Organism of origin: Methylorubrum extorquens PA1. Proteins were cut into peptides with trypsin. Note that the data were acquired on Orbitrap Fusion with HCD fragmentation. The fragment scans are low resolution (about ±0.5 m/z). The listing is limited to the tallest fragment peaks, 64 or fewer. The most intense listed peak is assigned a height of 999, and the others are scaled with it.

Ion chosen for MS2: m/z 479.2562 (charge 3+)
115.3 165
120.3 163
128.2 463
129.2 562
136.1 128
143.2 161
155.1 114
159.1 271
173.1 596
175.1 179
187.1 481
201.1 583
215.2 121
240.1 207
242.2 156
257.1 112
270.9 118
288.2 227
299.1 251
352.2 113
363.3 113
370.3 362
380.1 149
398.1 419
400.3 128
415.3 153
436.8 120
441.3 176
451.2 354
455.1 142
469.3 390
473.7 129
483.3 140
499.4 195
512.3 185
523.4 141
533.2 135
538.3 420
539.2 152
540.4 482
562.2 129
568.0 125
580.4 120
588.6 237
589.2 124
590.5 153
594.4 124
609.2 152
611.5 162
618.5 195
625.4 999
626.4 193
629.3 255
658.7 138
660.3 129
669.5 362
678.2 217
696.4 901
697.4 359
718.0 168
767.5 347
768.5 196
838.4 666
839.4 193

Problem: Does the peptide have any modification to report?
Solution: No.

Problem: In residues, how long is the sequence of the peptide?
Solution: A total of 15 residues.

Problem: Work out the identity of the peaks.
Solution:
175.1 → y1 +R
288.2 → y2 +L
451.2 → y3 +Y
538.3 → y4 +S
625.4 → y5 +S
696.4 → y6 +A
767.5 → y7 +A
838.4 → y8 +A
469.3 → y9^2 +V
618.5 → y13^2
201.1 → b2 +VT
499.4 → b6
580.4 → b7-H2O
173.1 → a2
136.1 → imm. Y
539.2 → y4 M+1
626.4 → y5 M+1
697.4 → y6 M+1
768.5 → y7 M+1
839.4 → y8 M+1

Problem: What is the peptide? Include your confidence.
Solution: VTPGSGVAAASSYLR
Posterior probability: 99%

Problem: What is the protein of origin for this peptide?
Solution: Serine--glyoxylate aminotransferase (KEC54_10185, A0AAX3WMZ9), residues 381 to 395; number of other genes with the same peptide: 1.

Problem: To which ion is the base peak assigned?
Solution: Identity of m/z 625.4: y5 - the last 5 residues (SSYLR), charge 1+.